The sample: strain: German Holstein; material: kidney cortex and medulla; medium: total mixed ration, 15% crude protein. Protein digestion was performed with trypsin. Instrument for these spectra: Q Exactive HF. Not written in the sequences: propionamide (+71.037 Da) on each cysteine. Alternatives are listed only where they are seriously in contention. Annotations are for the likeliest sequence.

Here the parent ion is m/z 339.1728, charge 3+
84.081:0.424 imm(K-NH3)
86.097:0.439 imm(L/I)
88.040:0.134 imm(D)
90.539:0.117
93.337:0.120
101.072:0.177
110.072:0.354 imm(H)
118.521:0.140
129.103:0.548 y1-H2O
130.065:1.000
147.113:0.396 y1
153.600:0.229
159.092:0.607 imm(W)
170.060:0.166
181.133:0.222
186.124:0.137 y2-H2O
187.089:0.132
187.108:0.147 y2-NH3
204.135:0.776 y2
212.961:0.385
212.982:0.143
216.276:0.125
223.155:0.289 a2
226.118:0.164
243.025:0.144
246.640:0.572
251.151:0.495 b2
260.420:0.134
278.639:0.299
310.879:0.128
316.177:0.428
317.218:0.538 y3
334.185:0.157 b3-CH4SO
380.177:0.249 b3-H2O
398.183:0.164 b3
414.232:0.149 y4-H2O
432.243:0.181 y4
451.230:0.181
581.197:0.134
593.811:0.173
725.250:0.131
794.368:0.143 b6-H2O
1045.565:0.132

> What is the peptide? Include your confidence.
HLM[+15.9949]WDLGK (0.99)

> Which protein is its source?
Succinate dehydrogenase cytochrome b560 subunit, mitochondrial (SDHC, P35720), residues 134 to 141; number of other genes with the same peptide: 1.

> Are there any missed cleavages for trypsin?
No missed sites.